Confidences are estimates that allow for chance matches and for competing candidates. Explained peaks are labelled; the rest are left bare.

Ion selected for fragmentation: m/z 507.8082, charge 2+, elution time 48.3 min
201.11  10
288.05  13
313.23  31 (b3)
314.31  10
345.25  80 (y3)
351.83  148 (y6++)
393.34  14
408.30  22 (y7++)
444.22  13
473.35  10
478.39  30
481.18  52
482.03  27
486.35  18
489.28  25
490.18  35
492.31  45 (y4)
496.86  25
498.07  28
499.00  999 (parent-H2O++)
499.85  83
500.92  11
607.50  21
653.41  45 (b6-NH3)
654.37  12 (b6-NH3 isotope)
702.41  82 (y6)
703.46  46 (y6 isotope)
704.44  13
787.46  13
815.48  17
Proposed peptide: QALPLFGLR
Confidence in the match: confident, 99%
Alternative assignments: none found
Modified residues: none; Precursor error: -0.3 ppm; Intensity explained: 76%; Backbone bonds with an ion: 4 of 8; Stretches of unproven order: Q1-A2, P4-L5, G7-R9

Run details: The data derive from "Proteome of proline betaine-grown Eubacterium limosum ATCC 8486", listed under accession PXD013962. Organism(s): Eubacterium limosum. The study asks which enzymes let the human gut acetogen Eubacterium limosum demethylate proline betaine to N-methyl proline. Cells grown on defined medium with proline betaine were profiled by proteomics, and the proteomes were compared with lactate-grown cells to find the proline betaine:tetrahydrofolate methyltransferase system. Conditions of this sample: strain: ATCC 8486; material: cells; medium: defined medium with 50 mM proline betaine; treatment: growth substrate proline betaine. Cleavage enzyme: trypsin. Instrument: Orbitrap Fusion. Expect fragment mass errors of up to 0.5 m/z.